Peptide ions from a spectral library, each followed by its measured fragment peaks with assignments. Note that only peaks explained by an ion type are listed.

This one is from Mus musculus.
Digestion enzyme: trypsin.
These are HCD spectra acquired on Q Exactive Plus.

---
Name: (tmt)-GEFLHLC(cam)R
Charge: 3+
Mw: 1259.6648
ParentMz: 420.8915
moz: [102.055, 110.071, 112.087, 120.081, 158.092, 175.118, 223.154, 230.169, 251.149, 274.121, 287.191, 293.149, 318.122, 335.148, 349.690, 388.238, 416.233, 431.206, 448.232, 535.306, 563.301, 568.265, 585.291, 648.389, 676.384, 698.374, 845.438]
height: [0.02, 1.00, 0.01, 0.35, 0.05, 0.23, 0.12, 0.12, 0.15, 0.05, 0.09, 0.25, 0.11, 0.24, 0.03, 0.13, 0.69, 0.04, 0.51, 0.29, 0.52, 0.03, 0.28, 0.10, 0.22, 0.04, 0.01]
ion: ["Imm-E", "Imm-H", "Imm-R-NH3", "Imm-F", "y1-NH3", "y1", "internal-LH-CO", "cleaved tag", "internal-LH", "internal-LC(cam)", "b1", "y4++", "y2-NH3", "y2", "y5++", "a2", "b2", "y3-NH3", "y3", "a3", "b3", "y4-NH3", "y4", "a4", "b4", "y5", "y6"]
Confidence: fairly confident